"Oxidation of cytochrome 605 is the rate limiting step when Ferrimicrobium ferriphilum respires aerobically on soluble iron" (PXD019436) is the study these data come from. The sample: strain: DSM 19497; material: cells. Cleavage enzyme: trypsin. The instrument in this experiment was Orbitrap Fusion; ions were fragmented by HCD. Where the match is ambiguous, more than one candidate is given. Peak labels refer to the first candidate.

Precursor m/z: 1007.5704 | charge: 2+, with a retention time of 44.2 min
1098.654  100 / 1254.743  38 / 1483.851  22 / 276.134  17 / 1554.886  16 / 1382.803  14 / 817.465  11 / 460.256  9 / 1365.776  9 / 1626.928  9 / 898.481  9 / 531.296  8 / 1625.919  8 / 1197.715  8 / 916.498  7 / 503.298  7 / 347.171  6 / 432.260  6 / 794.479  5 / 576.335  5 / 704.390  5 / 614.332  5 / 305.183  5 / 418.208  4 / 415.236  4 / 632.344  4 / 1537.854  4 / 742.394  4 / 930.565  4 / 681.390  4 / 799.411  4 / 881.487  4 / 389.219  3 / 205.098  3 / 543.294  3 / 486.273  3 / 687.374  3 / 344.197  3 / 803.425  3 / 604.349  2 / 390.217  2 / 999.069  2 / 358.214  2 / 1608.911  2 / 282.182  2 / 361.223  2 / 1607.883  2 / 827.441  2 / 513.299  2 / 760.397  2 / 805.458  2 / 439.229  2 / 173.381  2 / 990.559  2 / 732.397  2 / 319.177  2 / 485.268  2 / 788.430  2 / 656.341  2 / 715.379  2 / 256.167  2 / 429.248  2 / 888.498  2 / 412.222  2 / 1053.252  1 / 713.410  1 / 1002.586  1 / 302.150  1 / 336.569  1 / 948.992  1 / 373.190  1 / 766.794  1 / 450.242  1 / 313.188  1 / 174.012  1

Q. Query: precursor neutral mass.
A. Neutral mass: 2013.126 Da; formula: (m/z − 1.00728) × 2.

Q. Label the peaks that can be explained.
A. y3 at 305.18; y6 at 576.34; y7 at 704.39; y9 at 930.57; y11 at 1098.65; y12 at 1197.72; y13 at 1254.74; y14 at 1382.80; y15 at 1483.85; y16 at 1554.89; y17 at 1625.92; b2 at 205.10; b3 at 276.13; b4 at 389.22; b5 at 460.26; b6 at 531.30; b7 at 632.34; b8 at 760.40; b10 at 916.50; y7-NH3 at 687.37; y14-NH3 at 1365.78; y16-NH3 at 1537.85; y17-NH3 at 1608.91; b7-H2O at 614.33; b8-H2O at 742.39; b9-H2O at 799.41; b10-H2O at 898.48; a4 at 361.22; a5 at 432.26; a6 at 503.30; a7 at 604.35; a10 at 888.50; p-NH3 2+ at 999.07; ALA internal at 256.17; PAI internal at 282.18; y17 isotope at 1626.93

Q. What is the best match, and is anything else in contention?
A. GFALAATQGVPAILQSAISAK
Reliability: 0.99

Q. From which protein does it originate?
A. Low-affinity putrescine importer PlaP (plaP2, A0A0D8FT58), residues 299 to 319.